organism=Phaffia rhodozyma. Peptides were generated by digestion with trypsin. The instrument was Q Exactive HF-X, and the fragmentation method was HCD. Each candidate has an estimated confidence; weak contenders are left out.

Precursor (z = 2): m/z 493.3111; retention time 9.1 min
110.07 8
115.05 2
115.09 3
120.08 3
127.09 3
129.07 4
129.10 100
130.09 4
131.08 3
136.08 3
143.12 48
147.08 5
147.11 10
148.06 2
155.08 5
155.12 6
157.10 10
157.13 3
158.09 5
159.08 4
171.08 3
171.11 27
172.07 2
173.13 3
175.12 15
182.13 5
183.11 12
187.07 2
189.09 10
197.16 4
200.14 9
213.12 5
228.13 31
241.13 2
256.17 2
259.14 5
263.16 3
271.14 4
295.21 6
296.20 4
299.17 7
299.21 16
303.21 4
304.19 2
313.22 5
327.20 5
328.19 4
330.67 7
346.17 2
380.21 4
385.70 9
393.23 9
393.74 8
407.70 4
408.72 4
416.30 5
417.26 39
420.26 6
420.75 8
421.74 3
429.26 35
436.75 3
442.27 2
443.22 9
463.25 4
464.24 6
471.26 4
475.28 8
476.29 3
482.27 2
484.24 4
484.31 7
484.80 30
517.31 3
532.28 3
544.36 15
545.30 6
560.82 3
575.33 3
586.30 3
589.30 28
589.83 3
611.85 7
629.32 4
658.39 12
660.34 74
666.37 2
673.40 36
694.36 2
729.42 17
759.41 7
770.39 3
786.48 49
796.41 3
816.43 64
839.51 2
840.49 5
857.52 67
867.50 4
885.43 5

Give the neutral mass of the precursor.
(m/z − 1.00728) × 2 = 984.608 Da.

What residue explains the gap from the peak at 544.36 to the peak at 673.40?
The separation is 129.04, consistent with glutamate (E) at residue mass 129.04.

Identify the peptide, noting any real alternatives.
KAIEQLRK
Assignment confidence: 99%

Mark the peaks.
147.11 y1+ +K
303.21 y2+ +R
416.30 y3+ +L
544.36 y4+ +Q
673.40 y5+ +E
786.48 y6+ +I
393.74 y6++
857.52 y7+ +A
429.26 y7++
200.14 b2+ +KA
313.22 b3+ +I
442.27 b4+ +E
839.51 b7+ +QLR
420.26 b7++
129.10 y1-H2O+
130.09 y1-NH3+
840.49 y7-NH3+
420.75 y7-NH3++
182.13 b2-H2O+
183.11 b2-NH3+
295.21 b3-H2O+
296.20 b3-NH3+
213.12 b4-NH3++
484.31 parent-H2O++
484.80 parent-NH3++

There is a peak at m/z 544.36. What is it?
Ion: y4+. m/z: 544.36. Corresponds to the last 4 residues (QLRK), charge 1+.

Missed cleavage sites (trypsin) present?
missed=2; after K1 and R7.